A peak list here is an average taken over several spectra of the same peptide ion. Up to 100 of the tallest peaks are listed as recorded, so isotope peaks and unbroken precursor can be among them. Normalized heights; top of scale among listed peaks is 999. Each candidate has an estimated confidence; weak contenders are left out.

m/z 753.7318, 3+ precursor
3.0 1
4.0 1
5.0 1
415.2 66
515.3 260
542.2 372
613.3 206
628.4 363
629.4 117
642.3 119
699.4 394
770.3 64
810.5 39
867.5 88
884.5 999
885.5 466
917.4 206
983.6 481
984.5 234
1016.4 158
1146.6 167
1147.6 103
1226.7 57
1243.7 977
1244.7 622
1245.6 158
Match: EFVPEEWVPYVGQALNILR (prob. 90%)
Molecular formula: C107H159N25O29 | Monoisotopic mass: 2258.1736 Da | Share of listed intensity explained: 88% | Backbone bonds with an ion: 8 of 18 | Taxon: Zea mays | Residues the ladder does not order: E1-W7, G12-Q13, N16-R19
Peaks accounted for: 515.3 [y4], 613.3 [y11-H2O++], 628.4 [y5], 629.4 [y5 isotope], 699.4 [y6], 810.5 [y7-NH3], 867.5 [y8-NH3], 884.5 [y8], 885.5 [y8 isotope], 917.4 [b7], 983.6 [y9], 984.5 [y9 isotope], 1016.4 [b8], 1146.6 [y10], 1147.6 [y10 isotope], 1226.7 [y11-NH3], 1243.7 [y11], 1244.7 [y11 isotope]

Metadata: Source organism: Zea mays. These are HCD spectra. Low-resolution MS/MS; allow 0.5 m/z on fragment masses.